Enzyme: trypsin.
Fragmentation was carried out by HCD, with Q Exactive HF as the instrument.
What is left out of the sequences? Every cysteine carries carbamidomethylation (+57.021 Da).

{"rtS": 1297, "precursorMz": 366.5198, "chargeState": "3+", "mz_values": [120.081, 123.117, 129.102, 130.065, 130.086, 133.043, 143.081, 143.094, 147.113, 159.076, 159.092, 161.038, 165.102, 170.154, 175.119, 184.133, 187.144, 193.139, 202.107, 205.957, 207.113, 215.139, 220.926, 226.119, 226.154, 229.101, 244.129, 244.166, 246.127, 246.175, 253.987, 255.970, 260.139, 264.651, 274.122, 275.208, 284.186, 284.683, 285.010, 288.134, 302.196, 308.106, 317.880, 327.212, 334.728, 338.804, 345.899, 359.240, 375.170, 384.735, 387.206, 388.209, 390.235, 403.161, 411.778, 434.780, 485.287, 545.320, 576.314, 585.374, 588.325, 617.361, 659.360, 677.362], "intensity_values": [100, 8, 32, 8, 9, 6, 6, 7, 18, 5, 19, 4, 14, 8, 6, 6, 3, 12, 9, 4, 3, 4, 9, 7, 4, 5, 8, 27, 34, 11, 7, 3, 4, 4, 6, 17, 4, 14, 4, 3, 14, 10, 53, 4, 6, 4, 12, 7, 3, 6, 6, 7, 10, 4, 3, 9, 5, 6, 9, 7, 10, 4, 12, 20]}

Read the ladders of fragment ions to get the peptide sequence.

The precursor has m/z 366.5198 and charge 3+, which gives a neutral mass of 1096.538 Da.

The y ladder begins at 19.018 (water plus a proton) and is read from the C-terminus:
y1 147.113: +128.095 = K
y2 275.208: +128.095 = K
y3 390.235: +115.027 = D
y4 576.314: +186.079 = W
y5 677.362: +101.048 = T
Beyond the last y ion, up to the whole peptide (MH+): 420.18 = a stretch of undetermined residues

So far the sequence reads [420.18 Da]TWDKK, with masses in place of the unread parts.

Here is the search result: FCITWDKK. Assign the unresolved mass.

FC(+57.02)I accounts for the 420.18 gap (calc. 420.183).
Whole peptide: calculated 1096.538 Da, measured 1096.538.

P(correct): 99%
Annotation:
m/z 147.113: y1
m/z 275.208: y2
m/z 390.235: y3
m/z 576.314: y4
m/z 677.362: y5
m/z 308.106: b2
m/z 129.102: y1-H2O
m/z 130.086: y1-NH3
m/z 375.170: int. CIT
m/z 403.161: int. TWD
m/z 120.081: imm(F)
m/z 133.043: imm(C(cam))
m/z 159.092: imm(W)